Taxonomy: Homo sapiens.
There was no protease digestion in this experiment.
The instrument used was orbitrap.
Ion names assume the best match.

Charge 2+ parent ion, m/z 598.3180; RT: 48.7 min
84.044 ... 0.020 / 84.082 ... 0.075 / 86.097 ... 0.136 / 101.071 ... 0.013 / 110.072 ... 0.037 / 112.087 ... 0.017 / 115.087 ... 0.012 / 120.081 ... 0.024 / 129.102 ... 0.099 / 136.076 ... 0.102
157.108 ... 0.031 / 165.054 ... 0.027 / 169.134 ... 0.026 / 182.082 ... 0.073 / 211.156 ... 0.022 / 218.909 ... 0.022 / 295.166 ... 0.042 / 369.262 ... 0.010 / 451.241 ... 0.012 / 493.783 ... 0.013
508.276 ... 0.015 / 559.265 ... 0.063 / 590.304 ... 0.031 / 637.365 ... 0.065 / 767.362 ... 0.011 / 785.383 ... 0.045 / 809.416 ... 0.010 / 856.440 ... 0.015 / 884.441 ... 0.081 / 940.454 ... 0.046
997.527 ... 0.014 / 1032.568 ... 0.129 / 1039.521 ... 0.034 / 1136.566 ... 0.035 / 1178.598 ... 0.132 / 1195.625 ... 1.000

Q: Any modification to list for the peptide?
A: No, none.

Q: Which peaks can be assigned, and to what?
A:
182.082	y1 +Y
295.166	y2 +L
637.365	y5 +RSV
809.416	y7 +GD
940.454	y8 +M
1039.521	y9 +V
559.265	b5
451.241	b8^2 +RSV
785.383	b7-NH3
884.441	b8-NH3
997.527	b9-NH3
1195.625	p
86.097	immonium L/I
112.087	immonium R-NH3
136.076	immonium Y

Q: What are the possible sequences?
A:
1) RVMGDRSVLY	high, 99%

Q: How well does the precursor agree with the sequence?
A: The calculated m/z equals 598.3162; accordingly, the error equals +2.9 ppm.

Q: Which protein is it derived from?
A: ER membrane protein complex subunit 1 (EMC1, Q8N766), residues 724 to 733.

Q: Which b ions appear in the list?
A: b5 and b8.

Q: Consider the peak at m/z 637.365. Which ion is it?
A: It is y5 at m/z 637.365: the last 5 residues (RSVLY), charge 1+.